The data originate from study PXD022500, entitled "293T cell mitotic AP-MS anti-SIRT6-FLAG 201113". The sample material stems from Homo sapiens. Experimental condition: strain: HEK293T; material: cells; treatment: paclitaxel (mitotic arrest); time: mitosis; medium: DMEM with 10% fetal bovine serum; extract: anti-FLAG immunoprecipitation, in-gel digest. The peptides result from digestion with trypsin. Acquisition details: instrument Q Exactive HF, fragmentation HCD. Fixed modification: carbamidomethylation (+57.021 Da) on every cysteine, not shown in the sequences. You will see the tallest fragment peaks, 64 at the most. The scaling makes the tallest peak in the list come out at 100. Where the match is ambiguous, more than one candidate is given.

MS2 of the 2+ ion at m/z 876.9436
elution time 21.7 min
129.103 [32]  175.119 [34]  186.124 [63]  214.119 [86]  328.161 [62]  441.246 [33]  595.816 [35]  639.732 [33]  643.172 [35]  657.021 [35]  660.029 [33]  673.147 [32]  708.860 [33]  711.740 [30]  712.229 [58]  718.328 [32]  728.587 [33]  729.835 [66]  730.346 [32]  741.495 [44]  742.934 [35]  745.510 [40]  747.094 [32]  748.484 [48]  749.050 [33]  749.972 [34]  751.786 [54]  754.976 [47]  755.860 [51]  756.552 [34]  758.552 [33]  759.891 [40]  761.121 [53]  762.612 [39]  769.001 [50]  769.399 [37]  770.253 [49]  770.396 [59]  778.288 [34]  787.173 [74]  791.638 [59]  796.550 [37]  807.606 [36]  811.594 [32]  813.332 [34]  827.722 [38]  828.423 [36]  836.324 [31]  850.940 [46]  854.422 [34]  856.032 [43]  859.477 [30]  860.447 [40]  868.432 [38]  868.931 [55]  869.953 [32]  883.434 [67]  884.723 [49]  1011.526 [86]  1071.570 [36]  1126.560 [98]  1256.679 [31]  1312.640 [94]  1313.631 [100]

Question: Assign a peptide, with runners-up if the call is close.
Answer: NVNLWDKNSQGGPAPR (prob. 99%)

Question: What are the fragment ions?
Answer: 175.12 [y1], 186.12 [a2], 214.12 [b2], 328.16 [b3], 441.25 [b4], 769.40 [y8], 770.40 [y14^2+], 868.43 [prec-17^2+], 868.93 [prec-17^2+ isotope], 883.43 [y9], 1011.53 [y10], 1126.56 [y11], 1312.64 [y12], 1313.63 [b12]

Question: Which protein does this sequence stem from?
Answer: Trinucleotide repeat-containing gene 6B protein (TNRC6B, Q9UPQ9), residues 906 to 921.

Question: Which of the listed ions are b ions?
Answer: b2, b3, b4 and b12.